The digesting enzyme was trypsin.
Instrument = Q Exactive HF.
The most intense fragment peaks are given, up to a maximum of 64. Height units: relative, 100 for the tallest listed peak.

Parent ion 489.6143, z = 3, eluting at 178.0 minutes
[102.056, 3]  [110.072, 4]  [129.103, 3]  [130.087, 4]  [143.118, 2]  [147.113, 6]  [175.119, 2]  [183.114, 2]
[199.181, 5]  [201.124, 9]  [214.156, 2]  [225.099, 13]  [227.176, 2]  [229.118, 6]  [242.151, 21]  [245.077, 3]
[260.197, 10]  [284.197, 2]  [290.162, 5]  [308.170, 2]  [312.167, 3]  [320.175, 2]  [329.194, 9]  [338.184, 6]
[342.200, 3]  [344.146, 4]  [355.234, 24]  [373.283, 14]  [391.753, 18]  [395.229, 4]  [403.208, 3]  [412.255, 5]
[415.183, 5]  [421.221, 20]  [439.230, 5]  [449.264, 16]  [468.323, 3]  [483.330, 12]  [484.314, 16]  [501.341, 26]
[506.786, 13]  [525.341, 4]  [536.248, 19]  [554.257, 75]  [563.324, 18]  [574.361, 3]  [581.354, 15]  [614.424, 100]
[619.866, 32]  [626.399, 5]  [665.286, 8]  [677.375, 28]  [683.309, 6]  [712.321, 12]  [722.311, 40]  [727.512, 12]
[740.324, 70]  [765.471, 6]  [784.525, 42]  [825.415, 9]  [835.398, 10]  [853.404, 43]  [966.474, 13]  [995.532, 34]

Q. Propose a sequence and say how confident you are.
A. HSLTDEGLLQIIK (0.99)

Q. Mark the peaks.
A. y5 (614.424), b5 (554.257), b7 (740.324), b8 (853.404), y7 (784.525), b7-H2O (722.311), y4 (501.341), internal LLQ (355.234), internal LQ (242.151), b4-H2O (421.221), b5-H2O (536.248), y4-NH3 (484.314), y3 (373.283), b2 (225.099), b9 (966.474), y6 (727.512), y4-H2O (483.330), y2 (260.197), b8-H2O (835.398), internal SL (201.124), a8 (825.415), b6-H2O (665.286), b6 (683.309), b3 (338.184), y1 (147.113), b4 (439.230), internal DEGL (415.183), internal GLLQ (412.255), internal LL-CO (199.181), imm. H (110.072), y1-NH3 (130.087), internal DE (245.077), y1-H2O (129.103), imm. E (102.056), b3-H2O (320.175), internal LQ-CO (214.156), internal LL (227.176), internal SL-H2O (183.114), internal GLL (284.197)